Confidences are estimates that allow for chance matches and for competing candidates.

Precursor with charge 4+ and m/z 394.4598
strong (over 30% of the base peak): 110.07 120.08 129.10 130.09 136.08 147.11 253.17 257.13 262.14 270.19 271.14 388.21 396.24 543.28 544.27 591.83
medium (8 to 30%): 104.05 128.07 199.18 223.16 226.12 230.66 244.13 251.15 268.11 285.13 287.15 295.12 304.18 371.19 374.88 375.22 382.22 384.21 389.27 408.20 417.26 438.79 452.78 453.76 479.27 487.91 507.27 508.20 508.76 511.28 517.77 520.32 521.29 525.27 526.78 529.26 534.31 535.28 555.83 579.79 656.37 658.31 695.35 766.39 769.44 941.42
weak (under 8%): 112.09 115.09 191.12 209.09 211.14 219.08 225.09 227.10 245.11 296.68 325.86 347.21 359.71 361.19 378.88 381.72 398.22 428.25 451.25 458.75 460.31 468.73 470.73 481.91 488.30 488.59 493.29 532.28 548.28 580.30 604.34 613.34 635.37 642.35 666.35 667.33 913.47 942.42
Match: LRFAFRIYDMDK
Probability correct: 0.99
Could also be: nothing close
Calculated mass: 1573.8075 Da | Error: +1.6 ppm
Fragment annotation: 104.05 [M immonium]; 112.09 [R-NH3 immonium]; 120.08 [F immonium]; 129.10 [y1-H2O]; 130.09 [y1-NH3]; 136.08 [Y immonium]; 147.11 [y1]; 244.13 [y2-H2O]; 245.11 [y2-NH3]; 253.17 [b2-NH3]; 262.14 [y2]; 270.19 [b2]; 375.22 [int. RFA]; 389.27 [a3]; 396.24 [b6++]; 417.26 [b3]; 452.78 [b7++]; 470.73 [y7++]; 487.91 [y11+++]; 488.30 [b4]; 508.20 [y4]; 534.31 [b8++]; 544.27 [y8++]; 548.28 [int. RIYD]; 579.79 [y9++]; 591.83 [b9++]; 635.37 [b5]

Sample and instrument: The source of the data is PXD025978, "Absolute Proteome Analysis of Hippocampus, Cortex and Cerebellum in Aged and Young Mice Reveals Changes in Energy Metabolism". The sample was obtained from Mus musculus. Sample details: strain: C57BL/10J; extract: SDS lysate, MED FASP LysC and trypsin digest. The proteins underwent trypsin digestion. MS2 spectra: HCD, acquired on Q Exactive HF.